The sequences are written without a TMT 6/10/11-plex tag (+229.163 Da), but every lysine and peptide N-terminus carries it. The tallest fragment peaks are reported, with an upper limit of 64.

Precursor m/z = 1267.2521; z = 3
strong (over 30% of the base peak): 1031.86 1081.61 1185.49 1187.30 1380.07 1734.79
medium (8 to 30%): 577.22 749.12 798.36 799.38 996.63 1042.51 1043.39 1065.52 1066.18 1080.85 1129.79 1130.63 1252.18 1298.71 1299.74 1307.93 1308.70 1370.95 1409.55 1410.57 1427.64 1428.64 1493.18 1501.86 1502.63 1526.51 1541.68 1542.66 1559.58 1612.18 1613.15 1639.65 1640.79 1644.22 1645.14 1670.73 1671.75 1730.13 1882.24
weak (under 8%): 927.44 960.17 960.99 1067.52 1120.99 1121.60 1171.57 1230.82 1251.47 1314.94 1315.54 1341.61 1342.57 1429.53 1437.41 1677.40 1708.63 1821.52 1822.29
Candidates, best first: none found
Measured neutral mass: 3798.734 Da

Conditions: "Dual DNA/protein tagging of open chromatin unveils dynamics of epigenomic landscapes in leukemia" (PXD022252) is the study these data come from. The sample was obtained from Homo sapiens. The sample: material: nuclear lysate; extract: streptavidin enrichment of biotin-tagged chromatin proteins. The sample was digested using trypsin. The instrument in this experiment was LTQ Orbitrap; ions were fragmented by CID. Fragments were measured at unit resolution, so match them within 0.5 m/z.